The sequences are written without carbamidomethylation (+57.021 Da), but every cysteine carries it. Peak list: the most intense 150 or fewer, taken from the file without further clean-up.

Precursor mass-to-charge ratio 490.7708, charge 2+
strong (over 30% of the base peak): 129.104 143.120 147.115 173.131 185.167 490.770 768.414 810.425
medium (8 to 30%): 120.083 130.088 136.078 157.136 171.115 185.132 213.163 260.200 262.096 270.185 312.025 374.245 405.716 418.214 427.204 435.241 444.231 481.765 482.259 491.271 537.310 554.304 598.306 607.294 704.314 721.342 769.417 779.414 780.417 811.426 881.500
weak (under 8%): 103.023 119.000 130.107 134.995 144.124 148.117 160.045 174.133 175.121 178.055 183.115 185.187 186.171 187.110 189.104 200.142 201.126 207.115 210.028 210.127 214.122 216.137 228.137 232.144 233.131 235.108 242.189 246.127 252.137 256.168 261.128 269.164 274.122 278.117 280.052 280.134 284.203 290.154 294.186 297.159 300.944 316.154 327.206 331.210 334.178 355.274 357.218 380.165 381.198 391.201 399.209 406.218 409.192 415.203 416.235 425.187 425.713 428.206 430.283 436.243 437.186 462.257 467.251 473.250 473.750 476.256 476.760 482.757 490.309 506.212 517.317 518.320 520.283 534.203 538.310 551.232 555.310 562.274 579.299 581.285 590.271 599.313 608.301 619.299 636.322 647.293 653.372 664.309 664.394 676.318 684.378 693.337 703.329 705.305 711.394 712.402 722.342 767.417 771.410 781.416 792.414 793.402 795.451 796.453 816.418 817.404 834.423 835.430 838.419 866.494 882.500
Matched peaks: a2 at 143.120, parent²⁺ at 490.770, y1 at 147.115, y7 at 810.425, y1-H2O at 129.104, y1-NH3 at 130.088, parent²⁺ iso1 at 491.271, b7 at 721.342, immonium F at 120.083, y7²⁺ at 405.716, b6 at 607.294, immonium Y at 136.078, y4 at 537.310, y2 at 260.200, b2 at 171.115, y7 iso1 at 811.426, parent-NH3²⁺ at 482.259, b7-NH3 at 704.314, y3 at 374.245, parent-H2O²⁺ at 481.765, b5 at 444.231, b3 at 228.137, b8 at 834.423, b7 iso1 at 722.342, y7²⁺ iso1 at 406.218, internal GS[Dehydrated]F at 274.122, y5 at 684.378, b8-NH3 at 817.404, b7-H2O at 703.329, parent-NH3²⁺ iso1 at 482.757, b6 iso1 at 608.301, y3-NH3 at 357.218, a2 iso1 at 144.124, y4 iso1 at 538.310, y7-NH3 at 793.402, a5 at 416.235, y8²⁺ at 462.257, y2-H2O at 242.189, a3 at 200.142, a6 at 579.299, internal FYN at 425.187, b8 iso1 at 835.430, a4 at 269.164, b8-H2O at 816.418, y7-H2O at 792.414, b4 at 297.159, internal YNL at 391.201, y1-H2O iso1 at 130.107, y1 iso1 at 148.117, y4-NH3 at 520.283, internal GS[Dehydrated]FY at 437.186, internal S[Dehydrated]FY at 380.165, b3-H2O at 210.127, y5-NH3²⁺ at 334.178
Proposed peptide: GLGS[Dehydrated]FYNLK, probability 0.90
Modifications: dehydration on S4
Chemical formula: C47H69N11O12
Calculated monoisotopic mass: 979.5127 Da
Error: +14.6 ppm
Share of listed intensity explained: 47%
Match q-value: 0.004
Protein: Enolase (eno, A0AAW9JYH5)
Protein positions: 424-432
Protein's organism: Carnobacterium maltaromaticum
Residues whose order the peaks leave open: none

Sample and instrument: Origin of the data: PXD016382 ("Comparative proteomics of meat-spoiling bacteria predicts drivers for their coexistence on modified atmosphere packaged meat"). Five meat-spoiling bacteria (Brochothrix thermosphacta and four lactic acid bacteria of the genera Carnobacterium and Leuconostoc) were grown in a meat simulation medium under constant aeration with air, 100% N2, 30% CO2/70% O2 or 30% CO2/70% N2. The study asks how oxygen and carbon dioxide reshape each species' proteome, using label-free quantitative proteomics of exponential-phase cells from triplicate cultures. The sample: material: bacterial cells; medium: meat simulation medium; time: exponential growth phase. Enzyme used for proteolysis: trypsin. Instrument: Q Exactive HF-X (fragmentation by HCD).